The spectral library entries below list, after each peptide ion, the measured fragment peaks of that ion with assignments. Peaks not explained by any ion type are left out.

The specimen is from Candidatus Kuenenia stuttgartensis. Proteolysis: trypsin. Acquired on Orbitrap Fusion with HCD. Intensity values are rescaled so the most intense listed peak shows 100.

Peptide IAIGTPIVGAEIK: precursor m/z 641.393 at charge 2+
(129.103,3) "y1-H2O+"
(147.114,4) "y1+"
(157.135,24) "a2+"
(159.077,3) "internal GT"
(171.114,4) "internal IG"
(183.150,4) "internal PI-CO"
(185.130,42) "b2+"
(211.145,4) "internal PI"
(242.152,3) "internal AIG"
(254.151,8) "internal IGT-H2O"
(260.198,7) "y2+"
(272.162,8) "internal IGT"
(298.214,3) "b3+"
(310.214,4) "internal PIV"
(343.200,15) "internal AIGT"
(355.236,3) "b4+"
(357.179,3) "internal VGAE"
(367.236,2) "internal PIVG"
(371.195,2) "internal GAEI"
(371.231,2) "y3-H2O+"
(389.242,3) "y3+"
(411.263,3) "internal TPIV"
(413.758,14) "y8++"
(438.274,8) "b5-H2O+"
(455.276,15) "y9-H2O++"
(460.279,3) "y4+"
(464.281,3) "y9++"
(483.787,10) "y10-H2O++"
(517.301,19) "y5+"
(540.330,8) "y11-H2O++"
(567.317,13) "internal PIVGAE"
(575.849,4) "y12-H2O++"
(616.370,22) "y6+"
(632.390,3) "p-H2O++"
(729.455,7) "y7+"
(826.508,100) "y8+"
(927.557,13) "y9+"
(966.568,12) "y10-H2O+"
(984.578,60) "y10+"
(1079.652,6) "y11-H2O+"
(1097.663,25) "y11+"
(1150.690,2) "y12-H2O+"
(1168.701,10) "y12+"
Reliability: confident

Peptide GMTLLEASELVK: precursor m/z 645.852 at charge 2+
(129.103,10) "y1-H2O+"
(130.087,6) "y1-NH3+"
(147.114,12) "y1+"
(161.075,17) "a2+"
(187.145,27) "internal TL-CO"
(189.070,22) "b2+"
(197.130,6) "internal TL-H2O"
(199.182,5) "internal LL-CO"
(215.140,22) "internal TL"
(217.083,4) "internal SE"
(227.177,4) "internal LL"
(243.136,6) "internal LE"
(246.183,9) "y2+"
(272.108,37) "b3-H2O+"
(288.121,4) "internal EAS"
(290.119,42) "b3+"
(314.173,4) "internal LEA"
(330.168,7) "internal SEL"
(359.267,11) "y3+"
(375.208,5) "a4+"
(385.192,20) "b4-H2O+"
(401.205,8) "internal LEAS"
(403.203,9) "b4+"
(417.164,5) "internal EASE"
(488.311,7) "y4+"
(498.278,5) "b5-H2O+"
(542.819,4) "y10-H2O++"
(575.343,16) "y5+"
(757.413,11) "y7-H2O+"
(775.424,84) "y7+"
(888.508,100) "y8+"
(1001.593,25) "y9+"
(1102.641,18) "y10+"
Reliability: confident

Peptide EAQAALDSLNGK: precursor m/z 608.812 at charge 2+
(129.103,28) "y1-H2O+"
(147.114,10) "y1+"
(173.093,16) "a2+"
(183.077,24) "b2-H2O+"
(200.104,25) "internal AQ"
(201.088,9) "b2+"
(204.135,14) "y2+"
(271.141,9) "internal AQA"
(301.152,11) "a3+"
(311.136,100) "b3-H2O+"
(318.179,28) "y3+"
(329.147,20) "b3+"
(382.174,38) "b4-H2O+"
(400.185,9) "b4+"
(431.263,9) "y4+"
(453.211,18) "b5-H2O+"
(499.769,32) "y10-H2O++"
(518.296,40) "y5+"
(616.295,6) "y6-NH3+"
(633.323,64) "y6+"
(729.380,7) "y7-NH3+"
(746.408,77) "y7+"
(817.445,85) "y8+"
(888.483,80) "y9+"
(999.513,9) "y10-NH3+"
(1016.540,8) "y10+"
Reliability: confident